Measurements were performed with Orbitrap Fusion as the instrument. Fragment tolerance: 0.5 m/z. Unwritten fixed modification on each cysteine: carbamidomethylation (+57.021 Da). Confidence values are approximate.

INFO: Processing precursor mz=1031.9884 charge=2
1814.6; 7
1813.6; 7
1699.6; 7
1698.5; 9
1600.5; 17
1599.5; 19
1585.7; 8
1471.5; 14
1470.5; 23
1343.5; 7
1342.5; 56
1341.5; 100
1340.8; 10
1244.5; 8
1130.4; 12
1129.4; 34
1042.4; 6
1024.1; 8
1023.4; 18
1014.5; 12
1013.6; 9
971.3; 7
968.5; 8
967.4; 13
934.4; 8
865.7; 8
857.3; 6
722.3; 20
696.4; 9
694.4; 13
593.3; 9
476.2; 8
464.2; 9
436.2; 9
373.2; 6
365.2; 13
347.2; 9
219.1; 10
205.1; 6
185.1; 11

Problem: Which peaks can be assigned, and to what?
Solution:
185.1,y1 +R(+10)
373.2,y3 +ST
857.3,y7
971.3,y8 +N
1042.4,y9 +A
1129.4,y10 +S
1244.5,y11 +D
1341.5,y12 +P
1470.5,y13 +E
1599.5,y14 +E
1698.5,y15 +V
1813.6,y16 +D
365.2,b3 +K(+8)LD
464.2,b4 +V
593.3,b5 +E
722.3,b6 +E
934.4,b8 +PD
347.2,b3-H2O
436.2,a4
694.4,a6
1130.4,y10 iso1
1342.5,y12 iso1
1471.5,y13 iso1
1600.5,y14 iso1
1699.6,y15 iso1
1814.6,y16 iso1

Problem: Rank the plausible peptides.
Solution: K(+8)LDVEEPDSANSSFYSTR(+10)
Posterior probability: 0.99

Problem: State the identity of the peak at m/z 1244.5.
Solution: The signal at m/z 1244.5 corresponds to y11, namely the last 11 residues (DSANSSFYSTR), charge 1+.

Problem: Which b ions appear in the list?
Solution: b3, b4, b5, b6 and b8.

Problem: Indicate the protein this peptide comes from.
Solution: Nuclear mitotic apparatus protein 1 (NUMA1, Q14980), residues 1822 to 1839.